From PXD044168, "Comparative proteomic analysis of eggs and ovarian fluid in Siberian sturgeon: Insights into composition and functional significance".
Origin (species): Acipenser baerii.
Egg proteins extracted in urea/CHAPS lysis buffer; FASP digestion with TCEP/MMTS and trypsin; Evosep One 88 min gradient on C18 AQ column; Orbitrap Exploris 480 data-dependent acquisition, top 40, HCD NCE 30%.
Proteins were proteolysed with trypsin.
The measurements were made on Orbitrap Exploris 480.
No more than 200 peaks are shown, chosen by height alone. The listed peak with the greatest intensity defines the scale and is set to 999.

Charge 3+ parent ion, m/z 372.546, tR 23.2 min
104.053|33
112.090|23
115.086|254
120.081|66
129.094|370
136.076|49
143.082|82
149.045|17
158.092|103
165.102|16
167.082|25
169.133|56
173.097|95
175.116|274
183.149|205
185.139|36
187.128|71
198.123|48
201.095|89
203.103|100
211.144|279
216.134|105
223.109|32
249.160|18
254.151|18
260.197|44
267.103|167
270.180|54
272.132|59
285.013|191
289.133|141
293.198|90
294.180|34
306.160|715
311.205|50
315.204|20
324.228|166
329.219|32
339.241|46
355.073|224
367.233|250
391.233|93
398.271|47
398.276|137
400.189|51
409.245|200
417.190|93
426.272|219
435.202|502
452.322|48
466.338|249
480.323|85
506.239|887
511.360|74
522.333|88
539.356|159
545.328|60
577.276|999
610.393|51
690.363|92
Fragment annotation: 175.116 (y1 +R) | 306.160 (y2 +M) | 435.202 (y3 +E) | 506.239 (y4 +A) | 577.276 (y5 +A) | 690.363 (y6 +L) | 216.134 (b2 +SK) | 426.272 (b4 +PL) | 539.356 (b5 +L) | 270.180 (b5++) | 610.393 (b6 +A) | 158.092 (y1-NH3) | 289.133 (y2-NH3) | 417.190 (y3-H2O) | 198.123 (b2-H2O) | 409.245 (b4-NH3) | 522.333 (b5-NH3) | 398.276 (a4) | 511.360 (a5) | 115.086 (internal AA-CO) | 143.082 (internal AA) | 183.149 (internal PL-CO) | 211.144 (internal PL) | 324.228 (internal PLL) | 339.241 (internal KPL) | 452.322 (internal KPLL) | 104.053 (M immonium)
Candidate: SKPLLAAEMR
Probability: 99%
Runners-up: none in contention
Mods: none
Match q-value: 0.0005
Source protein: Guanylate cyclase (EOD39_8564, A0A662YZ26)
Location: 2023-2032